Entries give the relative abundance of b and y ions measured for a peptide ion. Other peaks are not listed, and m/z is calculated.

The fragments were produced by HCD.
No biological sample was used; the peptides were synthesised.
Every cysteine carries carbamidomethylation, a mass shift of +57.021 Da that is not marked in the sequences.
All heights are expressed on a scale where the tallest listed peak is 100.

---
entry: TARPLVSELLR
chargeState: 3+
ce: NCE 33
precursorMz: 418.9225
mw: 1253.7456
x: [165.100, 173.092, 175.119, 213.627, 270.169, 288.203, 319.703, 329.193, 363.219, 401.287, 426.246, 530.330, 539.330, 541.838, 577.356, 617.362, 638.398, 716.430, 725.430, 854.473, 926.567]
height: [2, 3, 24, 2, 4, 17, 2, 17, 2, 46, 5, 25, 100, 6, 11, 97, 20, 7, 4, 5, 3]
ann: ["b3 2+", "b2", "y1", "b4 2+", "b5 2+", "y2", "b6 2+", "b3", "b7 2+", "y3", "b4", "y4", "b5", "y9 2+", "y10 2+", "y5", "b6", "y6", "b7", "b8", "y8"]

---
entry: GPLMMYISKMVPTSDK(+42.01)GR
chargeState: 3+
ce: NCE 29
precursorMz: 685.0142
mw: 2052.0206
x: [155.081, 175.119, 268.166, 399.206, 401.706, 402.246, 511.264, 604.305, 624.324, 680.866, 693.310, 705.353, 762.398, 802.405, 806.394, 827.918, 893.426, 901.474, 949.980, 1021.521, 1032.514, 1152.561, 1247.641, 1251.630]
height: [15, 2, 12, 3, 31, 5, 3, 10, 5, 5, 2, 9, 8, 100, 2, 11, 11, 8, 2, 6, 10, 12, 3, 6]
ann: ["b2", "y1", "b3", "b4", "y7 2+", "y3", "b9 2+", "y5", "y11 2+", "y12 2+", "b6", "y6", "y13 2+", "y7", "b7", "y14 2+", "b8", "y8", "y16 2+", "b9", "y9", "b10", "y11", "b11"]

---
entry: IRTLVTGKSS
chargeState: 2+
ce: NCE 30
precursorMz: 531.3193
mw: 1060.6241
x: [106.050, 193.082, 270.192, 321.177, 342.724, 371.240, 378.198, 435.282, 478.798, 479.246, 484.324, 578.314, 583.393, 684.440, 741.462, 792.446, 869.557]
height: [2, 26, 5, 8, 1, 3, 9, 17, 100, 6, 10, 3, 47, 40, 56, 2, 29]
ann: ["y1", "y2", "b2", "y3", "b6 2+", "b3", "y4", "b8 2+", "b9 2+", "y5", "b4", "y6", "b5", "b6", "b7", "y8", "b8"]

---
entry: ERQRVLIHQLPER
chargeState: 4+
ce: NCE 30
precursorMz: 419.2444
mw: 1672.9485
x: [175.119, 201.111, 285.659, 286.151, 304.162, 344.874, 387.560, 390.212, 391.735, 401.214, 425.254, 448.277, 514.298, 516.807, 580.836, 637.378, 642.357, 895.547]
height: [19, 13, 2, 1, 5, 9, 32, 3, 8, 100, 5, 28, 24, 93, 30, 3, 9, 2]
ann: ["y1", "y3 2+", "b4 2+", "b2", "y2", "b8 3+", "b9 3+", "y6 2+", "b6 2+", "y3", "b10 3+", "b7 2+", "y4", "b8 2+", "b9 2+", "b10 2+", "y5", "b7"]

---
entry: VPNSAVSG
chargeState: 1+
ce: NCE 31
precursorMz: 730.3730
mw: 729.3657
x: [197.128, 311.171, 398.203, 469.241, 568.309, 631.305, 655.341]
height: [12, 11, 22, 100, 36, 41, 9]
ann: ["b2", "b3", "b4", "b5", "b6", "y7", "b7"]